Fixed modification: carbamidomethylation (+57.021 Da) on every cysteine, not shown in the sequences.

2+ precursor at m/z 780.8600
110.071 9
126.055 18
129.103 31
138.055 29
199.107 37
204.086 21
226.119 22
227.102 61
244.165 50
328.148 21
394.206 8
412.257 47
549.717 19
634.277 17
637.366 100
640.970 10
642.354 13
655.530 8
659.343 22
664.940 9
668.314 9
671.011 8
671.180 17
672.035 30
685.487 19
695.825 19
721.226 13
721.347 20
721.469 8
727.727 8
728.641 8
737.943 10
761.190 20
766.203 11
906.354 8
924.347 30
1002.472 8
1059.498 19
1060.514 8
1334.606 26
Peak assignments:
244.17,y2
412.26,y4
637.37,y6
1002.47,y9
1059.50,y10
1334.61,y13
227.10,b2
328.15,b3
924.35,b9
129.10,y1-18
906.35,b9-18
199.11,a2
226.12,int PQ
394.21,int PQPA
Possible sequences:
1. PETSSGYSDPQPAPK | 99%
Modified residues: none
Calculated mass: 1559.7104 Da
Precursor error: -3.1 ppm
Explained intensity: 55%
Bond coverage: 7 of 14
Neutral mass: 1559.705 Da

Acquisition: The sample comes from Homo sapiens. Recorded for this sample: material: ejaculated spermatozoa. For these spectra the fragmentation method was HCD.